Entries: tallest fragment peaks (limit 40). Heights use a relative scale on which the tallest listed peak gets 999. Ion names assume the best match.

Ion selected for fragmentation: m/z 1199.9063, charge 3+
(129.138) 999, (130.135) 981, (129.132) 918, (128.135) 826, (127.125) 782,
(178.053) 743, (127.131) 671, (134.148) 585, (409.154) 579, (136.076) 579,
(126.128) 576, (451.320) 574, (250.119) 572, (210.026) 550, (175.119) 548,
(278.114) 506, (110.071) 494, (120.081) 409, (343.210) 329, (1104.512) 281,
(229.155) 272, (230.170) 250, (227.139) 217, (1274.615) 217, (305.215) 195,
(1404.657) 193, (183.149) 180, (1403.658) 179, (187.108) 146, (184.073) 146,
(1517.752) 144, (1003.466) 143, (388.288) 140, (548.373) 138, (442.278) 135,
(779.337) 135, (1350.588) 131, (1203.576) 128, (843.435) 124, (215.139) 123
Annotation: 175.12 (y1+ +R), 343.21 (y3+ +PA), 442.28 (y4+ +V), 843.44 (y8+), 1003.47 (y9+ +C(+57.02)), 1104.51 (y10+ +T), 1203.58 (y11+ +V), 1274.62 (y12+ +A), 1403.66 (y13+ +E), 278.11 (b2+ +NY), 409.15 (b3+ +M), 250.12 (a2+), 110.07 (imm H), 120.08 (imm F), 136.08 (imm Y), 1404.66 (y13+ 13C)
Sequence: NYMVQTEDQYIFIHDALLEAVTC(+57.02)GNTEVPAR
Conf.: 0.90
Formula: C157H241N41O52S2 | Calculated monoisotopic mass: 3596.6916 Da | Matched intensity: 34% | Bond coverage: 11 of 30 | Source protein: Receptor-type tyrosine-protein phosphatase delta (Ptprd, Q64487) | Position in protein: 1593-1623 | Organism: Mus musculus | Order not fixed by the main ion series: N1-Y2, V4-L18, G24-E27, P29-A30

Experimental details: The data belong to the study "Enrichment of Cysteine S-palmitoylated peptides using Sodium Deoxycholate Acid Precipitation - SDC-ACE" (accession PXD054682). The study's record names Acyrthosiphon pisum and Mus musculus. Sample details: material: tissue membrane protein fraction (pooled TMT mix of six tissues); tmt channels: kidney, heart, brain, liver, brown adipose tissue, white adipose tissue (2 replicates each), tissue mixture; extract: SDC-ACE enriched de-palmitoylated peptides; method: TMTpro labelling, high pH RP fractionation, Orbitrap Exploris 480, HCD; fraction: high pH fraction 03. Proteolysis: trypsin. Fragmented using HCD.